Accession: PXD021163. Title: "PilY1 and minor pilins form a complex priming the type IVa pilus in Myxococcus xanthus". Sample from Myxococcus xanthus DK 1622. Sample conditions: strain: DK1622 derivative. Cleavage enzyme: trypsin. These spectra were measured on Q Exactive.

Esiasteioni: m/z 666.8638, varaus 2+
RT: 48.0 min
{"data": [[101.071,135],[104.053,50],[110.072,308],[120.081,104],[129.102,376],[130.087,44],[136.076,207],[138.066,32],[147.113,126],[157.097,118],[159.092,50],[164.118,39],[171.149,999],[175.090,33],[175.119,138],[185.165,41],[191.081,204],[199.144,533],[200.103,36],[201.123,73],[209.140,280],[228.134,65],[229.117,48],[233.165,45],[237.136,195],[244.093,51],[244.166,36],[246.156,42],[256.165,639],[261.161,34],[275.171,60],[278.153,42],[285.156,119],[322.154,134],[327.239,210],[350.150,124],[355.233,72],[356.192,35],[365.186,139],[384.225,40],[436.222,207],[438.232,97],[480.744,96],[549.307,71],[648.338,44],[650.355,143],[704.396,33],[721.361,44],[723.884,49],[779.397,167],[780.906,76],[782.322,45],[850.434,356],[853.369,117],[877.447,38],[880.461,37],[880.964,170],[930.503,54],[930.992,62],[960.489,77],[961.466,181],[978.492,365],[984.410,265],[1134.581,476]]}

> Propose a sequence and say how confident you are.
VVGVQAETIASMK (99%)

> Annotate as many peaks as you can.
imm(Q) (101.07) | imm(M) (104.05) | y1-H2O (129.10) | y1-NH3 (130.09) | y1 (147.11) | int VG (157.10) | a2 (171.15) | b2 (199.14) | int QA (200.10) | int VQ (228.13) | b3 (256.17) | y2 (278.15) | int GVQ (285.16) | a4 (327.24) | b4 (355.23) | int GVQA (356.19) | y3 (365.19) | int VGVQ (384.23) | y4 (436.22) | y9-H2O 2+ (480.74) | y5 (549.31) | y6 (650.36) | y7 (779.40) | y8 (850.43) | y9-H2O (960.49) | y9-NH3 (961.47) | y9 (978.49) | y11 (1134.58)

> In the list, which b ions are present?
b2, b3 and b4.